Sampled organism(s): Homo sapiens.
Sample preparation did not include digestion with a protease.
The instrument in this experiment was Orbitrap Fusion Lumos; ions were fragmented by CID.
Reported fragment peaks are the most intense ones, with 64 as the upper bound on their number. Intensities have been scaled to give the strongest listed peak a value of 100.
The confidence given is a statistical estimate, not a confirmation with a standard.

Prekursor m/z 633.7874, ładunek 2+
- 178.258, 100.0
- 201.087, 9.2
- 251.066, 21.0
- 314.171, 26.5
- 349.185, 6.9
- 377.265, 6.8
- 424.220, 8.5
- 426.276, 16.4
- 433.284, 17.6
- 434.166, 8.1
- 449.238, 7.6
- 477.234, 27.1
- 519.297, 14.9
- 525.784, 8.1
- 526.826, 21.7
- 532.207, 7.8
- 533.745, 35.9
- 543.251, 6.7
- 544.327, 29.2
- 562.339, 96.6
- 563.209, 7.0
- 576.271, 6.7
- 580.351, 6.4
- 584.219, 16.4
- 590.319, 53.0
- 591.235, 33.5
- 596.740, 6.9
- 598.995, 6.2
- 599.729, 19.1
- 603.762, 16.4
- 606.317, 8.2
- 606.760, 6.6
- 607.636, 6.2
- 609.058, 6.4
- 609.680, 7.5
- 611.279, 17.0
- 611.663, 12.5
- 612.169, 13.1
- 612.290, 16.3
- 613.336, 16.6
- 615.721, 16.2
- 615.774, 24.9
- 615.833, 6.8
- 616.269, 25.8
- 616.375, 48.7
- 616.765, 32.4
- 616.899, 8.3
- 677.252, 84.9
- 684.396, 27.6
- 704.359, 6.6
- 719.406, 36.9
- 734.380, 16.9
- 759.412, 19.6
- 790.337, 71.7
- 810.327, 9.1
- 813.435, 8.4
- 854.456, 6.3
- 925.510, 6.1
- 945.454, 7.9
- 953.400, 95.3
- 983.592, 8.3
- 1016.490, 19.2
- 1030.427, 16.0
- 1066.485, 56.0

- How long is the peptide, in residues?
  Number of residues: 10.

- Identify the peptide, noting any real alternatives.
  - AELYINEHDY - confident, 99%

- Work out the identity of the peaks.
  {"953.40": "y7", "677.25": "y5", "790.34": "y6", "1066.49": "y8", "590.32": "b5", "533.75": "y8 2+", "477.23": "b4", "314.17": "b3", "201.09": "b2", "434.17": "y3", "449.24": "a4", "563.21": "y4", "543.25": "b9 2+", "704.36": "b6"}